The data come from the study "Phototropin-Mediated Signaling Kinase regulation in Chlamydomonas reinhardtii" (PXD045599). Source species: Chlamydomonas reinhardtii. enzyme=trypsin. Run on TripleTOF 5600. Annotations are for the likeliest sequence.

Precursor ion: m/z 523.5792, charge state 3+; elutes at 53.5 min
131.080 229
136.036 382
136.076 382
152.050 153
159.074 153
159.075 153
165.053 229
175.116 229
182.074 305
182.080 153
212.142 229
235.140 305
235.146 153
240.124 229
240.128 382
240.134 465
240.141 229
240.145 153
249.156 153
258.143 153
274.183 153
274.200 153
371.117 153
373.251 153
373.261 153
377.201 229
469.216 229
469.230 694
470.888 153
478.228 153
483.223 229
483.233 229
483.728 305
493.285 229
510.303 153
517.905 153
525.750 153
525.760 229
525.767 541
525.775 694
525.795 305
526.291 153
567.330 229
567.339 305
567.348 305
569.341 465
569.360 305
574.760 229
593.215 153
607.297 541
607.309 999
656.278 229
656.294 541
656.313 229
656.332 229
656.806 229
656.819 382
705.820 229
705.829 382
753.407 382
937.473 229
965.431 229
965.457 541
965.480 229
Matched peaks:
- 131.080: a2
- 136.076: imm(Y)
- 159.075: b2
- 175.116: y1
- 240.134: b3-18
- 258.143: b3
- 274.183: y2
- 373.261: y3
- 377.201: y7^2
- 469.230: y9-98^2
- 493.285: y4-17
- 510.303: y4
- 517.905: precursor-17^3
- 525.767: y10-98^2
- 567.339: y5
- 574.760: y10^2
- 607.297: y11-98^2
- 656.294: y11^2
- 656.819: y12-98^2
- 705.820: y12^2
- 753.407: y7
ID: GTVYLS[+79.9663]DGEGHVVR - 99%
Molecular formula: C64H102N19O25P
Mass error: +8.0 ppm
Explained intensity: 36%
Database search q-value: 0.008
Protein match: Uncharacterized protein (CHLRE_01g004400v5, A8JG05)
Taxon: Chlamydomonas reinhardtii
Observed mass: 1567.716 Da
Termini: one end was not made by the enzyme
Order taken from the database: G1-T2, L5-D7, G8-E9